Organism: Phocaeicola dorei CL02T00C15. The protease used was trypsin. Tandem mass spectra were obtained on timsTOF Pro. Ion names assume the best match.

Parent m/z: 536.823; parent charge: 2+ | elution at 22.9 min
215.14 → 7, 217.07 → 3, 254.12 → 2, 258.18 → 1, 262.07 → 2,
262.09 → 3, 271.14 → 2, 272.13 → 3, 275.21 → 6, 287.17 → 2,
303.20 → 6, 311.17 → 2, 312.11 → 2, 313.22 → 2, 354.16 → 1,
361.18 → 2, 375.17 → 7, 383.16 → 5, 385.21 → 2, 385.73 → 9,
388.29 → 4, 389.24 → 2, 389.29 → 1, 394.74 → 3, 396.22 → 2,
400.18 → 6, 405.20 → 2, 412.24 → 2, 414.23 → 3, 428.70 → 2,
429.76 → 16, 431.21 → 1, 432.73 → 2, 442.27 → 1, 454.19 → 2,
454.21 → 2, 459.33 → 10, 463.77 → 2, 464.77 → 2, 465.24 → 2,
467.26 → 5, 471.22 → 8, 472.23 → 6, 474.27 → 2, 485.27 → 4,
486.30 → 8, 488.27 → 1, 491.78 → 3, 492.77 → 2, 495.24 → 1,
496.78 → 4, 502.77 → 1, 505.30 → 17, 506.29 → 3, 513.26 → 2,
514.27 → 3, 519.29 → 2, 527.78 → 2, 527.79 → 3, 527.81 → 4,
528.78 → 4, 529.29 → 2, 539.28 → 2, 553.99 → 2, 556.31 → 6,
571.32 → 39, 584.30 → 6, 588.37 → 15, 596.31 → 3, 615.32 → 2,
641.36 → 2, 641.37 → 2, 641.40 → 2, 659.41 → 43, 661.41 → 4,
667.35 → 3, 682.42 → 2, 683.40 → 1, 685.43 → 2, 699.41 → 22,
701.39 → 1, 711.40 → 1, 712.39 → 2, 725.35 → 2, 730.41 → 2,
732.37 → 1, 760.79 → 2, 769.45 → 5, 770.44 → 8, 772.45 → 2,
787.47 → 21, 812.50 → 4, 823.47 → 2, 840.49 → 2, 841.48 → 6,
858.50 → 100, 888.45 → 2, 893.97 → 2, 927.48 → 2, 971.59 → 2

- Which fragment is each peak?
  - y2+ +KK, 275.21
- y3+ +L, 388.29
- y4+ +A, 459.33
- y5+ +E, 588.37
- y6+ +A, 659.41
- y7+ +Q, 787.47
- y8+ +A, 858.50
- y8++, 429.76
- y9+ +I, 971.59
- y9++, 486.30
- b2+ +TI, 215.14
- b4+ +AQ, 414.23
- b5+ +A, 485.27
- b9++, 463.77
- y6-H2O+, 641.40
- y7-H2O+, 769.45
- y7-NH3+, 770.44
- y7-NH3++, 385.73
- y8-H2O+, 840.49
- y8-NH3+, 841.48
- b4-H2O+, 396.22
- b5-H2O+, 467.26
- b6-H2O+, 596.31
- a3+, 258.18
- precursor-H2O++, 527.81
- AQA internal, 271.14
- AEA internal, 272.13
- AEAL internal, 385.21
- AQAE internal, 400.18

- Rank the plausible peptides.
  #1 TIAQAEALKK [very high, 99%]

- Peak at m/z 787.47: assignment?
  The ion observed at m/z 787.47 is y7+. It represents the last 7 residues (QAEALKK), charge 1+.

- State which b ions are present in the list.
  b2, b4, b5 and b9.

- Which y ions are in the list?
  y2, y3, y4, y5, y6, y7, y8 and y9.

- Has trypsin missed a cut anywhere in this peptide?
  Missed cleavage count: 1; located after K9.